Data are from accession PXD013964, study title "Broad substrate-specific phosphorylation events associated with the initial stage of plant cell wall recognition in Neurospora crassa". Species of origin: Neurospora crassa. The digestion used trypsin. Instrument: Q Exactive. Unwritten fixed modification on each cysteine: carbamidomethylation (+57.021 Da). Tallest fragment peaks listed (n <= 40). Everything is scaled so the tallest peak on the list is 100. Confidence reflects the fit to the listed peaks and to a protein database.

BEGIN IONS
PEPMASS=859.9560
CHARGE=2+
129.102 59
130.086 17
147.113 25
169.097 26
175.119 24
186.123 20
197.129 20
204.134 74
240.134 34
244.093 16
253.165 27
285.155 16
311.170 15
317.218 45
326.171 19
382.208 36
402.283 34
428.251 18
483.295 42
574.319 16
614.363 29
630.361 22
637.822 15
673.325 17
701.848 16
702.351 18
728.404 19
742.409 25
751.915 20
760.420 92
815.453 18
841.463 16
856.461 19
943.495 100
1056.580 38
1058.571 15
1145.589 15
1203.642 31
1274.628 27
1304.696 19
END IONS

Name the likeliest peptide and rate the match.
{"TDKDGRPVYIEQLGK": "near certain"}

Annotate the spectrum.
y1-H2O at 129.102 | y1-NH3 at 130.086 | y1 at 147.113 | y2-H2O at 186.123 | y2 at 204.134 | y3 at 317.218 | y4-NH3 at 428.251 | y5 at 574.319 | y11++ at 630.361 | b11++ at 637.822 | b6 at 673.325 | b12++ at 701.848 | b12++ isotope at 702.351 | y13++ at 751.915 | b10 at 1145.589 | b11 at 1274.628

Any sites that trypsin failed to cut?
missed=1; after K3.